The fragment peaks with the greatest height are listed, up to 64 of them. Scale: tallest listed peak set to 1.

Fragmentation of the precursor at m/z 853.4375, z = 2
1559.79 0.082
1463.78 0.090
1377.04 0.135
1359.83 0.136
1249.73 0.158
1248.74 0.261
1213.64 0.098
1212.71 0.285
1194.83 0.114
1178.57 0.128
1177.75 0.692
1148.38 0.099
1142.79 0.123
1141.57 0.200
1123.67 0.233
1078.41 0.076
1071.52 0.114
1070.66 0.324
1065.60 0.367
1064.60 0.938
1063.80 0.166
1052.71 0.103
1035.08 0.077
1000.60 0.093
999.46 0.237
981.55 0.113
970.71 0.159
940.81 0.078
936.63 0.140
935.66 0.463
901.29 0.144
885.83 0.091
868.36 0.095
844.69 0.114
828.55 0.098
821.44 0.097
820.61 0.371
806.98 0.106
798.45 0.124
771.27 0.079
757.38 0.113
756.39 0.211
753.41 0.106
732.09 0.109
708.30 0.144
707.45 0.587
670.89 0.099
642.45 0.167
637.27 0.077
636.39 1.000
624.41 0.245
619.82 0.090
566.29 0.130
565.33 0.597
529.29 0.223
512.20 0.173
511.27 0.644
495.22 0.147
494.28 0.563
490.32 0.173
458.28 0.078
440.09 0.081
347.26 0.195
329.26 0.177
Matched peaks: 347.26 = y3, 494.28 = y4, 565.33 = y5, 636.39 = y6, 707.45 = y7, 820.61 = y8, 935.66 = y9, 1064.60 = y10, 1177.75 = y11, 1248.74 = y12, 1463.78 = y14, 458.28 = b4, 529.29 = b5, 642.45 = b6, 771.27 = b7, 999.46 = b9, 1070.66 = b10, 1141.57 = b11, 1212.71 = b12, 1359.83 = b13, 1559.79 = b15, 329.26 = y3-H2O, 511.27 = b5-H2O, 624.41 = b6-H2O, 753.41 = b7-H2O, 981.55 = b9-H2O, 1123.67 = b11-H2O, 844.69 = prec-H2O^2, 495.22 = y4 13C, 512.20 = b5-H2O 13C, 566.29 = y5 13C, 637.27 = y6 13C, 708.30 = y7 13C, 821.44 = y8 13C, 936.63 = y9 13C, 1000.60 = b9 13C, 1065.60 = y10 13C, 1071.52 = b10 13C, 1178.57 = y11 13C, 1213.64 = b12 13C, 1249.73 = y12 13C
First choice: ELSQAIEN(deam)LAAAFEAK (98%)
Error: +2.0 ppm
Share of listed intensity explained: 81%
Bonds covered: 12 of 15
Protein match: Aspartate ammonia-lyase (aspA, U1EXG3)
Position in protein: 73-88
Species: Cutibacterium granulosum

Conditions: Sample: Cutibacterium granulosum DSM 20700. Proteins were subjected to digestion with trypsin. Instrument: Orbitrap Fusion Lumos, CID. MS2 resolution: low (0.5 m/z tolerance).